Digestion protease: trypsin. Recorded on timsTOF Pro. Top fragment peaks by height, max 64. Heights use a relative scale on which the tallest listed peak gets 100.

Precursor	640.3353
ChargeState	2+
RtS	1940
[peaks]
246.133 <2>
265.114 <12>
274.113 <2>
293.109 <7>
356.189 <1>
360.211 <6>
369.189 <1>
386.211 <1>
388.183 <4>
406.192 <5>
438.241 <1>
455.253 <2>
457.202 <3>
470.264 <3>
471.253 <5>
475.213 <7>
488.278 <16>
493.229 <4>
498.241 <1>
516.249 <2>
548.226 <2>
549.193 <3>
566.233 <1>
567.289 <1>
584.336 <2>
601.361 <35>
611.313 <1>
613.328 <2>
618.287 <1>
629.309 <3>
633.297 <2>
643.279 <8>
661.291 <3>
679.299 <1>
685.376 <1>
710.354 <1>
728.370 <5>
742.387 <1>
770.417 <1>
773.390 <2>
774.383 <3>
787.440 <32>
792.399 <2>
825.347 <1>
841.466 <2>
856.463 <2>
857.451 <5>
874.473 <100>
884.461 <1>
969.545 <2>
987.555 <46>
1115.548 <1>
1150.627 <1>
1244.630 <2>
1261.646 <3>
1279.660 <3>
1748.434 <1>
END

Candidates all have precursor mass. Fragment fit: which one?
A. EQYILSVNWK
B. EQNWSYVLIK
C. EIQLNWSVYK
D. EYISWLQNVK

Pick D, EYISWLQNVK.

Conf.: 0.99
Peak identities:
  265.114 a2
  293.109 b2
  356.189 internal-LQN
  388.183 b3-H2O
  406.192 b3
  471.253 y4-NH3
  475.213 b4-H2O
  488.278 y4
  493.229 b4
  567.289 y9-NH3^2+
  584.336 y5-NH3
  601.361 y5
  661.291 b5-H2O
  679.299 b5
  770.417 y6-NH3
  774.383 b6-H2O
  787.440 y6
  792.399 b6
  856.463 y7-H2O
  857.451 y7-NH3
  874.473 y7
  969.545 y8-H2O
  987.555 y8
  1115.548 b9-H2O
  1150.627 y9
  1279.660 precursor